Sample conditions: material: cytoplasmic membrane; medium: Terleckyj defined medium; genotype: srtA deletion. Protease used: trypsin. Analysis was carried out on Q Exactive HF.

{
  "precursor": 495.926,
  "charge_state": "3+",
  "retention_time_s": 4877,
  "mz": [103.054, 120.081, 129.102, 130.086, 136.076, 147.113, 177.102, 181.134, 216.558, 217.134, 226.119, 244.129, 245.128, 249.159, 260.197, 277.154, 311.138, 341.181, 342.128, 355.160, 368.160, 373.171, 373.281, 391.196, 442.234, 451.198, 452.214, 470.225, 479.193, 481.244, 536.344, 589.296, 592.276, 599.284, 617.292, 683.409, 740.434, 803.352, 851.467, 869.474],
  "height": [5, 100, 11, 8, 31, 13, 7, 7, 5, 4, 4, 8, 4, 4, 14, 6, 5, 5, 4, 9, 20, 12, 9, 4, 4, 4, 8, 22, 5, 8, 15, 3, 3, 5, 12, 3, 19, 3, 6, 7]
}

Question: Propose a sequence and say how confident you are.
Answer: KDEPFEGFYLIK (prob. 0.99)

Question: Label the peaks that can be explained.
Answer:
mz,ion
120.081,imm(F)
129.102,y_1-H2O
130.086,y_1-NH3
136.076,imm(Y)
147.113,y_1
217.134,PF-CO internal
226.119,b_2-H2O
244.129,b_2
245.128,PF internal
249.159,YL-CO internal
260.197,y_2
277.154,YL internal
311.138,FY internal
342.128,DEP internal
355.160,b_3-H2O
368.160,GFY internal
373.171,b_3
373.281,y_3
452.214,b_4-H2O
470.225,b_4
481.244,GFYL internal
536.344,y_4
589.296,a_5
599.284,b_5-H2O
617.292,b_5
683.409,y_5
740.434,y_6
803.352,b_7
851.467,y_7-H2O
869.474,y_7

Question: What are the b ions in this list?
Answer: b2, b3, b4, b5 and b7.

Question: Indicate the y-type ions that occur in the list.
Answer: y1, y2, y3, y4, y5, y6 and y7.

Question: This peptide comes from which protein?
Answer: 3'-5' exoribonuclease YhaM family protein (IGS65_006085, A0AAX1K0H1), residues 8 to 19.

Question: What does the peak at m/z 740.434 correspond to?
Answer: Assignment for m/z 740.434: y_6, i.e. the last 6 residues (GFYLIK), charge 1+.